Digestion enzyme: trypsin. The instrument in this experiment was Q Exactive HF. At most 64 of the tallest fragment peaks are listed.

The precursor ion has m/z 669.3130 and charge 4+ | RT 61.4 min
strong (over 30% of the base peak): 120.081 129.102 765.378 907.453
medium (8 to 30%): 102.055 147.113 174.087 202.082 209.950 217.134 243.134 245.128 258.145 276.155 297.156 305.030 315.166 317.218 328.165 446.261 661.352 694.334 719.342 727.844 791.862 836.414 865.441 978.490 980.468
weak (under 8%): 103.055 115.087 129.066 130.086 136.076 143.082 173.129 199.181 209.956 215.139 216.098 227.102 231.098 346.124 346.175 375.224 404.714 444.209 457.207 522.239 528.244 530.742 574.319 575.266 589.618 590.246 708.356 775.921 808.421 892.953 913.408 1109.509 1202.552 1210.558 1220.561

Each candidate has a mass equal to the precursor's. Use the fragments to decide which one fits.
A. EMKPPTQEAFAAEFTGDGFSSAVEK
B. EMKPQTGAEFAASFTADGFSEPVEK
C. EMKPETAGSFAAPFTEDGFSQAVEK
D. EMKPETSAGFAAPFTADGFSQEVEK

Select C (EMKPETAGSFAAPFTEDGFSQAVEK).

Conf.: near certain
Interpreted peaks:
y1+	147.113
y2+	276.155
y3+	375.224
y4+	446.261
y5+	574.319
y6+	661.352
y7+	808.421
y7++	404.714
y8+	865.441
y9+	980.468
y10+	1109.509
y11+	1210.558
y13++	727.844
b11++	575.266
b12+	1220.561
y1-H2O+	129.102
y1-NH3+	130.086
y2-H2O+	258.145
b9-H2O+	913.408
b9-H2O++	457.207
b10-H2O++	530.742
b12-H2O+	1202.552
a1+	102.055
internal AA-CO	115.087
internal AG	129.066
internal AA	143.082
internal SQ	216.098
internal PF-CO	217.134
internal PE	227.102
internal ET	231.098
internal PF	245.128
internal PFT-H2O	328.165
internal TED	346.124
internal PFT	346.175
internal PFTED	590.246
imm F	120.081